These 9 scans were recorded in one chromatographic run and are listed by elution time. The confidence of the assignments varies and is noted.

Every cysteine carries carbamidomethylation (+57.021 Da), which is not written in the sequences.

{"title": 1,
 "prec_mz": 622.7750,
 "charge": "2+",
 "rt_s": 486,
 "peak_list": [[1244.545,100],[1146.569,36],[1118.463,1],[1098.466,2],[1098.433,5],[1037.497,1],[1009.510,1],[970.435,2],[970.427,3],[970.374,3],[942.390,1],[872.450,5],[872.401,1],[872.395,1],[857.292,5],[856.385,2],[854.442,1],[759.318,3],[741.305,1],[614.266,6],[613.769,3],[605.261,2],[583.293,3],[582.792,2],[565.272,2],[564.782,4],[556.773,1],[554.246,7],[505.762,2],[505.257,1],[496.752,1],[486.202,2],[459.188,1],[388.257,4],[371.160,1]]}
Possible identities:
1. HHNS[Phospho]TAELQK (0.60)
2. HHNST[Phospho]AELQK (0.35)
The fragments leave the site open.
Marked peaks for the leading candidate: b3-H2O 371.160, y3 388.257, y9-H3PO4 2+ 505.257, y9 2+ 554.246, parent-H2O 2+ 613.769, parent-NH3 2+ 614.266, b7-H3PO4 759.318, y7 856.385, b7 857.292, b8-H3PO4 872.401, y8-H3PO4 872.450, a8 942.390, b8 970.374, y8 970.427, y9-H3PO4 1009.510, b9 1098.433, parent 1244.545

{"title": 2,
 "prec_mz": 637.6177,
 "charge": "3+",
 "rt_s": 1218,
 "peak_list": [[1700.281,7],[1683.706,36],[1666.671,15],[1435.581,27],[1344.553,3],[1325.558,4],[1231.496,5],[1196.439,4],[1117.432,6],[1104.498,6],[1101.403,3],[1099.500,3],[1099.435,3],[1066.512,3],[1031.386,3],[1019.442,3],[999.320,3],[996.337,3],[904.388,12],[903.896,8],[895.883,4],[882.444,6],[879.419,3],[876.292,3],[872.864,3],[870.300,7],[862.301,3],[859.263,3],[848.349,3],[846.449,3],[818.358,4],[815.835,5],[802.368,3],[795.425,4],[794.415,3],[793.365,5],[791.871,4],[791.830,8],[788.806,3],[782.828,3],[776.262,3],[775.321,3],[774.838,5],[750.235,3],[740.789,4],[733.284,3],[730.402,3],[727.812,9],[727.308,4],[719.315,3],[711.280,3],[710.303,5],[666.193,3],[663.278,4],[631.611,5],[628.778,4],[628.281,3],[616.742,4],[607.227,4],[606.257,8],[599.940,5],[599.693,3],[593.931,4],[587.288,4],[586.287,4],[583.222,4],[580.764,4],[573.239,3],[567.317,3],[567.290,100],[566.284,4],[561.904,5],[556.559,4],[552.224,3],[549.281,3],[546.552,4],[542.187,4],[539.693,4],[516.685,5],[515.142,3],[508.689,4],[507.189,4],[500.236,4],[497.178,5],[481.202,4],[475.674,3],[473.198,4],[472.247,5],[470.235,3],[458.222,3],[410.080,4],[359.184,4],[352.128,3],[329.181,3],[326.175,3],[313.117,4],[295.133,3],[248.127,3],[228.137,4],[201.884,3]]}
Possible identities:
1. NLTEQNSYS[Phospho]NIPHEGK (0.50)
2. NLTEQNSY[Phospho]SNIPHEGK (0.25)
3. NLTEQNS[Phospho]YSNIPHEGK (0.20)
The fragments leave the site open.
Marked peaks for the leading candidate: b2 228.137, b3 329.181, b4 458.222, y4 470.235, int TEQN 473.198, y8 2+ 481.202, y5-H2O 549.281, y14 3+ 561.904, y5 567.290, b5 586.287, y10 2+ 606.257, parent-H2O 3+ 631.611, y11 2+ 663.278, y12 2+ 727.308, y13-H2O 2+ 782.828, y13 2+ 791.830, y14-H3PO4 2+ 793.365, y7 794.415, b9-H3PO4 1019.442, b9 1117.432, y11 1325.558, b11 1344.553, y12-H2O 1435.581, y14-NH3 1666.671, y14 1683.706

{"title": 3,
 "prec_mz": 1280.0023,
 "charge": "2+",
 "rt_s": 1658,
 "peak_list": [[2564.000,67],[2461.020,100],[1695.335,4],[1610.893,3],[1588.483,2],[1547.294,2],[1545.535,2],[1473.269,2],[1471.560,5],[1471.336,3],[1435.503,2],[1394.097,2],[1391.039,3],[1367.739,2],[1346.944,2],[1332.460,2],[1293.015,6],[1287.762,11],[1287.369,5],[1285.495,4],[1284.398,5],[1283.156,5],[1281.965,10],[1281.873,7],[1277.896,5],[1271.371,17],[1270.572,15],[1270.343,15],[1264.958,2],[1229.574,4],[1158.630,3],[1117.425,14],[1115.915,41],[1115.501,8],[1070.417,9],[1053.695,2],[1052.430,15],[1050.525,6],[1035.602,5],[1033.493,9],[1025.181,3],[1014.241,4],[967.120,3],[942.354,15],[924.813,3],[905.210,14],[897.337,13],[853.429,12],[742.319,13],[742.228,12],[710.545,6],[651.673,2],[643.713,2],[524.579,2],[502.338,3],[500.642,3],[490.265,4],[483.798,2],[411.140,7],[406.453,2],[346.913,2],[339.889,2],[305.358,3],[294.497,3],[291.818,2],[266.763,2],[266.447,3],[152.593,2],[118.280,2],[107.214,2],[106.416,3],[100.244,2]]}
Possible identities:
1. S[Phospho]RSESDLSQPESDEEGYALS[Phospho]GR (0.30)
2. SRS[Phospho]ESDLSQPESDEEGYALS[Phospho]GR (0.10)
3. S[Phospho]RSESDLSQPES[Phospho]DEEGYALSGR (0.10)
The fragments leave the site open.
Marked peaks for the leading candidate: b3 411.140, b6 742.228, b8 942.354, b9 1070.417, y13-H2O 1471.560

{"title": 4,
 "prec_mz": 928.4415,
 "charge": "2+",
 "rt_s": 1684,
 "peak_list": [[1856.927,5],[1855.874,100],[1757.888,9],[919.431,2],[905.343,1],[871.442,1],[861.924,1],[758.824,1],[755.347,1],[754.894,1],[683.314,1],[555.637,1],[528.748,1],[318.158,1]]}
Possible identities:
1. KVDAQSSAGEEDVLLS[Phospho]K (0.20)
2. KVDAQSS[Phospho]AGEEDVLLSK (0.20)
3. KVDAQS[Phospho]SAGEEDVLLSK (0.20)
The fragments leave the site open.
Marked peaks for the leading candidate: parent-H2O 2+ 919.431, parent 1855.874

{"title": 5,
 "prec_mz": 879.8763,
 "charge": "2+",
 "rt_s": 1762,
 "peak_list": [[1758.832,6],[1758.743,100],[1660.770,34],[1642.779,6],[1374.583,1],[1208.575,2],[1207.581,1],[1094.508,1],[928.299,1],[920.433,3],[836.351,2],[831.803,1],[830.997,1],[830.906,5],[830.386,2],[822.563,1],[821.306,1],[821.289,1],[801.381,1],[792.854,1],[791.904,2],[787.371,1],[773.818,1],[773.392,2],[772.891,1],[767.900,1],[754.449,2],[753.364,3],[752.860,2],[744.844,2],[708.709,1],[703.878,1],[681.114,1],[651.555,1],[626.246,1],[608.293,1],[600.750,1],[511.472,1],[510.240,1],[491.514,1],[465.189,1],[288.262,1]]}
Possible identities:
1. SS[Phospho]PAELSSSS[Phospho]QHLLR (0.50)
2. SS[Phospho]PAELSSS[Phospho]SQHLLR (0.30)
3. SS[Phospho]PAELSS[Phospho]SSQHLLR (0.05)
The fragments leave the site open.
Marked peaks for the leading candidate: y13-H3PO4 2+ 703.878, y13 2+ 752.860, y13 2+ M+1 753.364, y14-H3PO4 2+ 787.371, b8-H2O 821.306, y14 2+ 836.351, y7 920.433, y10 1207.581, y10 M+1 1208.575, parent 1758.743

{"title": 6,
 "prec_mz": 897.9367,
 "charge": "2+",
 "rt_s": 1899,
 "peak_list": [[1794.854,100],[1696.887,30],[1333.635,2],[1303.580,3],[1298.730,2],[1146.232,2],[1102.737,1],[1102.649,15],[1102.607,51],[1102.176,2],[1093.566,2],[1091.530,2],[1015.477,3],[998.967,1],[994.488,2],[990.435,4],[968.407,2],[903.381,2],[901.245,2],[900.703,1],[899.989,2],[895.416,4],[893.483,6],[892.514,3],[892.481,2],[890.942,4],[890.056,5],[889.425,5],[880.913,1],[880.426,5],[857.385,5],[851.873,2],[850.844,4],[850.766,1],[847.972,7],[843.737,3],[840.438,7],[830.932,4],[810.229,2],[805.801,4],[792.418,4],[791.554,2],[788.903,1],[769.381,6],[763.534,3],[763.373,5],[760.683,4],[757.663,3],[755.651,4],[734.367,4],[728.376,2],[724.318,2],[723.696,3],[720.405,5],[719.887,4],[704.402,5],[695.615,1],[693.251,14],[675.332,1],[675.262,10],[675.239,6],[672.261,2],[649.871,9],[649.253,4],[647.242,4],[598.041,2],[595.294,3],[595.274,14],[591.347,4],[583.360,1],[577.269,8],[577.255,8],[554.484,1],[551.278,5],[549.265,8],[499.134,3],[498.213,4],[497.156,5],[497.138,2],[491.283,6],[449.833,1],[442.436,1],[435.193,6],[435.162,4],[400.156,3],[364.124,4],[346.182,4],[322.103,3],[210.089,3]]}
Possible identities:
1. EEAS[Phospho]PVPLTSNVGSTVK (0.90)
Precursor mass error: +7.8 ppm
Matched intensity: 44%
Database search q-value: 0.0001
Marked peaks: int S[Phospho]PV 364.124, int AS[Phospho]PV 435.162, y5 491.283, b6-H3PO4 595.274, y13 2+ 649.871, b6-H2O 675.239, b6 693.251, y7 704.402, y15-H3PO4 2+ 719.887, parent-NH3 2+ 889.425, y9 892.481, b8 903.381, y11 1102.607, y13 1298.730, parent 1794.854

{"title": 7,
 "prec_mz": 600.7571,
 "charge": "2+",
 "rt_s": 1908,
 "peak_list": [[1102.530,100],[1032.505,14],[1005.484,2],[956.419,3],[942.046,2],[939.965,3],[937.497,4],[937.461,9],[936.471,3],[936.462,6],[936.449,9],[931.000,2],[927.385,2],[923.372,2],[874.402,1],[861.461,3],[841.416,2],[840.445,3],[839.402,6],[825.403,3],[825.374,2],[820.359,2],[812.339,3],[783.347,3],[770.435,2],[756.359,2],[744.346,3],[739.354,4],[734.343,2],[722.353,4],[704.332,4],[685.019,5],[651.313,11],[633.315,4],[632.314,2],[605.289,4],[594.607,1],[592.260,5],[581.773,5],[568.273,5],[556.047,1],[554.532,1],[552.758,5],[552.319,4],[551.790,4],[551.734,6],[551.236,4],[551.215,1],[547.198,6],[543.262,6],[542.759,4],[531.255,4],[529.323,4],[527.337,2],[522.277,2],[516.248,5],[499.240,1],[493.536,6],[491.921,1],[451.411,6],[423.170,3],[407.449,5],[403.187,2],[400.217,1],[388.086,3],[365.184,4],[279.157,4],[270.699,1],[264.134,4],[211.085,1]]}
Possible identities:
1. S[Phospho]PPTSELMMK (0.90)
Precursor mass error: +2.4 ppm
Matched intensity: 16%
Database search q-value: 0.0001
Marked peaks: b3-H3PO4 264.134, b4-H3PO4 365.184, y4 522.277, y5-H2O 633.315, y5 651.313, b8-H3PO4 825.374, y7 839.402, b8 923.372, y8 936.449, y8 M+1 937.461, b9-H3PO4 956.419

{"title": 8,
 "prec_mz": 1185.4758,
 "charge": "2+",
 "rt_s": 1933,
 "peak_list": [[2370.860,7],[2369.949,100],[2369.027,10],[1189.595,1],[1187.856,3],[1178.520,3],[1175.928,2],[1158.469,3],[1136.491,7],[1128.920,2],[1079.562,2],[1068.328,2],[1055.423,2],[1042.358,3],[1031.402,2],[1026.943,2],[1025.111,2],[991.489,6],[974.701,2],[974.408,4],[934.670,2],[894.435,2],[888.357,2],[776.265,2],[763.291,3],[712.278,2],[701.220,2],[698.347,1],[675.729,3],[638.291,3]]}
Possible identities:
1. FNSESESGSEASS[Phospho]PDYFGPPAK (0.45)
Marked peaks: b7-H2O 763.291, y8 894.435, y9 991.489, parent-H3PO4 2+ 1136.491, y10 1158.469, parent 2369.949

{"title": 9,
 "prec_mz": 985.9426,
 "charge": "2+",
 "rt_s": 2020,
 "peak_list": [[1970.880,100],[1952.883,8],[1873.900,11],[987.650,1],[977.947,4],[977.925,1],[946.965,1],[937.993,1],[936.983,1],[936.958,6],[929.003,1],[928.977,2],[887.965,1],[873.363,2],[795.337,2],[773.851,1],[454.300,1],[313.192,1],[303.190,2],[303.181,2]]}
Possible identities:
1. KPSGS[Phospho]PDLWKLS[Phospho]PDQR (0.80)
2. KPS[Phospho]GSPDLWKLS[Phospho]PDQR (0.10)
The fragments leave the site open.
Marked peaks for the leading candidate: y2 303.181, b3 313.192, y6 795.337, y14 2+ 873.363, parent-H3PO4 2+ 936.958, parent 1970.880

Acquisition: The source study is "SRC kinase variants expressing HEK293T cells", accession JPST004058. The material is from Homo sapiens. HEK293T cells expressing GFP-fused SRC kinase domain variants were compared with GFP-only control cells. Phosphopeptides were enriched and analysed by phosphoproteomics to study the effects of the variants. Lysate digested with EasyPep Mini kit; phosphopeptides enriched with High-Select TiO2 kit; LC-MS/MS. Conditions of this sample: strain: HEK293T; material: cell lysate; extract: TiO2 phosphopeptide enrichment. Digestion of the proteins employed trypsin.